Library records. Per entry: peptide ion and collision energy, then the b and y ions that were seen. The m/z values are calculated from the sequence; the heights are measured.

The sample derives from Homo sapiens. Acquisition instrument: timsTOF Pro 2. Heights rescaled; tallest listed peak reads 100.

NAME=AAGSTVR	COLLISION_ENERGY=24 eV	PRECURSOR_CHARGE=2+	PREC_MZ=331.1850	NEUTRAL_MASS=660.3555
mz  rel. int.  ion
274.187  12  y2
375.235  18  y3
462.267  61  y4
519.289  100  y5
590.326  53  y6

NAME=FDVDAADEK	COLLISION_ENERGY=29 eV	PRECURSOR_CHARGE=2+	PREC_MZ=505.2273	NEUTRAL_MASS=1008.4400
mz  rel. int.  ion
263.103  44  b2
276.155  25  y2
362.171  23  b3
391.182  45  y3
462.219  43  y4
477.198  15  b4
533.257  49  y5
548.235  8  b5
648.284  100  y6
747.352  86  y7
862.379  63  y8
863.342  4  b8

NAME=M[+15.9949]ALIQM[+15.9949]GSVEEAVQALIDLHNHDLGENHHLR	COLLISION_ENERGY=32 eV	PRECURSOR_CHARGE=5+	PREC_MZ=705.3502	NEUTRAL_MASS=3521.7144
mz  rel. int.  ion
219.080  97  b2
288.203  53  y2
332.164  60  b3
425.262  27  y3
445.248  41  b4
488.260  50  y8++
562.321  28  y4
573.307  35  b5
614.302  26  y10++
720.342  38  b6
739.853  31  y12++
796.395  72  y13++
805.406  72  y6
853.909  60  y14++
864.395  31  b8
910.451  66  y15++
963.464  29  b9
966.993  48  y16++
975.512  13  y8
1002.512  100  y17++
1066.541  34  y18++
1091.548  12  b20++
1092.506  15  b10
1216.115  45  y21++
1217.099  87  b22++